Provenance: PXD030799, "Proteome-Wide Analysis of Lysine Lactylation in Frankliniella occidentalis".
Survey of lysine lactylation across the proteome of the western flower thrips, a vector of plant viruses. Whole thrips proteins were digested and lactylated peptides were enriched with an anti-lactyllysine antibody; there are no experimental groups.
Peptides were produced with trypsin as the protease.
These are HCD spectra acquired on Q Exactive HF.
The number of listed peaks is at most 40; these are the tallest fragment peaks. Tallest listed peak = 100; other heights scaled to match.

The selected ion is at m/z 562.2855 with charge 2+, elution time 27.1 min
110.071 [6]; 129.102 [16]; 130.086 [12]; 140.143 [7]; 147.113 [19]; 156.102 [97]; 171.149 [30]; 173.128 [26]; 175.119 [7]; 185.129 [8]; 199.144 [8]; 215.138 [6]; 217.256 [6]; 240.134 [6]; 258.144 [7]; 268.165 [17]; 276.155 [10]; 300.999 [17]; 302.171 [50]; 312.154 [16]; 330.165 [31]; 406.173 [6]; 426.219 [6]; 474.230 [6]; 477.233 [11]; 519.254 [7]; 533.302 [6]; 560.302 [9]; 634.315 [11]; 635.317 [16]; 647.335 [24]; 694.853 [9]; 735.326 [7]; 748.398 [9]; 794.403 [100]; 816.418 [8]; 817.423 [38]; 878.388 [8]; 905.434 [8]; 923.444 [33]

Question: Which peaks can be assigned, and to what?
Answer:
- y1-H2O+, 129.102
- y1-NH3+, 130.086
- y1+, 147.113
- a1+, 173.128
- y2-H2O+, 258.144
- y2+, 276.155
- a2+, 302.171
- b2-H2O+, 312.154
- b2+, 330.165
- internal FSGN, 406.173
- b3+, 477.233
- y5+, 560.302
- y6+, 647.335
- b6+, 735.326
- y7+, 794.403
- y8-H2O+, 905.434
- y8+, 923.444

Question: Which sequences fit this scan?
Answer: K[Lactyl]EFSGNIEK (very likely, 90%)

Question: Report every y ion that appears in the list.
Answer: y1, y2, y5, y6, y7 and y8.

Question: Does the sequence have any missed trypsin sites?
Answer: Zero missed sites.

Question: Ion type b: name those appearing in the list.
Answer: b2, b3 and b6.